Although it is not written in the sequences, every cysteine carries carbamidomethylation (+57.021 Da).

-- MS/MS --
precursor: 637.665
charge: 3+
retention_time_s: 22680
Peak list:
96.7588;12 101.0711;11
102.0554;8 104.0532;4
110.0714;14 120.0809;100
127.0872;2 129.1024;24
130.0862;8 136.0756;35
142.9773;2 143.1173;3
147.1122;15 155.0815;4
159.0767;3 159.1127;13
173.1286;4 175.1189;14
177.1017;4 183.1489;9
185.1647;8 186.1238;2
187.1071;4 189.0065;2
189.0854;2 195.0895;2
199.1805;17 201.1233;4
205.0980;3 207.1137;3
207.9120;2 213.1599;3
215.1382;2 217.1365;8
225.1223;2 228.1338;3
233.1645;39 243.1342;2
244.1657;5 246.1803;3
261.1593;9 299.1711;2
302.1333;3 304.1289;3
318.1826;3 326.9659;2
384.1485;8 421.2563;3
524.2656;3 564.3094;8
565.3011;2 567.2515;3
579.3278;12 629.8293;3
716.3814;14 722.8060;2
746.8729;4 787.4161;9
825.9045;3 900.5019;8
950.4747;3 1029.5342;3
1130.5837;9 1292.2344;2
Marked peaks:
* 120.0809 = imm F
* 233.1645 = a2
* 136.0756 = imm Y
* 110.0714 = imm H
* 716.3814 = y6
* 175.1189 = y1
* 579.3278 = y5
* 101.0711 = imm Q
* 1130.5837 = y10
* 261.1593 = b2
* 787.4161 = y7
* 900.5019 = y8
* 102.0554 = imm E
* 177.1017 = int(FG-CO)
* 746.8729 = y13 2+
* 629.8293 = y11 2+
* 159.0767 = int(GT)
* 205.0980 = int(FG)
* 1029.5342 = y9
* 421.2563 = y3
* 825.9045 = y15 2+
* 318.1826 = b3
* 215.1382 = int(EL-CO)
* 243.1342 = int(EL)
* 225.1223 = int(EL-H2O)
Peptide candidates: {"IFGTYAQTELAHGTFVR": "near certain"}
Calculated mass: 1909.9686 Da
Share of listed intensity explained: 60%
Bonds covered: 12 of 16
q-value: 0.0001
Precursor neutral mass: 1909.973 Da
Order not shown by the fragments: I1-F2, Y5-A6, G13-T14, F15-V16

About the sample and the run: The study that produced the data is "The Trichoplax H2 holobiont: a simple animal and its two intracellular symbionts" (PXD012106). Source organism: Trichoplax sp. H2. Sample conditions: material: whole animals. The digestion used trypsin. Fragmentation: HCD; instrument: Q Exactive.